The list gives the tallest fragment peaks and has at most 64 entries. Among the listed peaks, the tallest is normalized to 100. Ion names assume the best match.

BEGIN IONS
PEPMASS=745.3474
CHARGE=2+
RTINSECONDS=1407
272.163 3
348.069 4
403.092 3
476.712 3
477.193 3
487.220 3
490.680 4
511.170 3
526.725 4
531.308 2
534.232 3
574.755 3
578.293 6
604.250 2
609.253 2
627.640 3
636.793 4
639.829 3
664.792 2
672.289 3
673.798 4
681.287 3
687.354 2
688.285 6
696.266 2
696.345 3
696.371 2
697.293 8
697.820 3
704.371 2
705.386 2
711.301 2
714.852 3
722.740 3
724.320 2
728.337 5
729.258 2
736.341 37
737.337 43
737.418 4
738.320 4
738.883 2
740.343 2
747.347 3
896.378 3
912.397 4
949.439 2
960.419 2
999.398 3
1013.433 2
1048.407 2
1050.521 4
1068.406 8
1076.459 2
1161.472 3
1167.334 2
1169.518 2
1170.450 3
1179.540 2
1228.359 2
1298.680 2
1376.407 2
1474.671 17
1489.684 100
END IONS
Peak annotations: p 1489.684; p-H2O++ 736.341; y5 578.293; b7 912.397; b9-NH3++ 534.232; b11++ 672.289; b3-NH3 511.170; b4-H2O 609.253; b5 740.343; b8 1013.433
Top hit: QRY(ph)VLGDTAMQK
Posterior probability: 90%
PTMs: phosphorylation on Y3
Formula: C60H101N18O22PS
Monoisotopic mass: 1488.6796 Da
Matched intensity: 42%
Backbone bonds with an ion: 4 of 11
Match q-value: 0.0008
Source protein: Ubiquitin-like modifier-activating enzyme 6 (UBA6, A0AVT1)
Location: 47-58
Species: Homo sapiens
Precursor neutral mass: 1488.680 Da
Stretches of unproven order: Q1-L5, G6-D7, A9-Q11

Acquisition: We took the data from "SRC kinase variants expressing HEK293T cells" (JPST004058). Sample from Homo sapiens. Sample details: strain: HEK293T; material: cell lysate; extract: TiO2 phosphopeptide enrichment. Proteins were subjected to digestion with trypsin.